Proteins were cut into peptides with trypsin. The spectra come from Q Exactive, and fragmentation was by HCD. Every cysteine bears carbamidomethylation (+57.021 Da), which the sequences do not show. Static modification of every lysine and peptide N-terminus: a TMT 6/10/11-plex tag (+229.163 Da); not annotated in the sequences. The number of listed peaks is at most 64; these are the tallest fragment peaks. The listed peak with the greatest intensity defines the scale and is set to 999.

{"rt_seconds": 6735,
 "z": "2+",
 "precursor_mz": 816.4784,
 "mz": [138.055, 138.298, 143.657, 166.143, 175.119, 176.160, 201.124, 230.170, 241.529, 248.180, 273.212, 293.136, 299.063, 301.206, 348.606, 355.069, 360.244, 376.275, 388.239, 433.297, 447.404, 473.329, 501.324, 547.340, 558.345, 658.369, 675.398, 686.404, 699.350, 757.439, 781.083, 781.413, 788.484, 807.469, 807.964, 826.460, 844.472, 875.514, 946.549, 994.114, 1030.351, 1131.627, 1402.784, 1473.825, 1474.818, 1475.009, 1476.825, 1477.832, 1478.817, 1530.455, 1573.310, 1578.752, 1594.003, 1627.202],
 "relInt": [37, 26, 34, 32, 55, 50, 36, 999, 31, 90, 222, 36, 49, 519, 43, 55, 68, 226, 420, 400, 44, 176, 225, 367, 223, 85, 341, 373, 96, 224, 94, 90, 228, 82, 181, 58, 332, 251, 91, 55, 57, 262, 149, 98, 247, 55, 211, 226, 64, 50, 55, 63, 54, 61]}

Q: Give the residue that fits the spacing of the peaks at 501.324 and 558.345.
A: The difference is 57.021, which corresponds to glycine (G), residue mass 57.021.

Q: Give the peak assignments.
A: y1 at 376.275; y2 at 433.297; y3 at 547.340; y4 at 675.398; y5 at 788.484; y6 at 875.514; y7 at 946.549; y9 at 1131.627; b1 at 301.206; b2 at 388.239; b3 at 501.324; b4 at 558.345; b5 at 686.404; b6 at 757.439; b7 at 844.472; y4-NH3 at 658.369; b7-H2O at 826.460; a1 at 273.212; a2 at 360.244; a3 at 473.329; parent-H2O²⁺ at 807.469; parent-NH3²⁺ at 807.964; int(SL) at 201.124; cleaved tag at 230.170

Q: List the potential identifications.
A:
1. ASLGQASIQNGK | firm, 99%

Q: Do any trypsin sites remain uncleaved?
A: No.

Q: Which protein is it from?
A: Serine/threonine-protein kinase MARK2 (MARK2, Q7KZI7), residues 492 to 503.

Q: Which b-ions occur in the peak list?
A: b1, b2, b3, b4, b5, b6 and b7.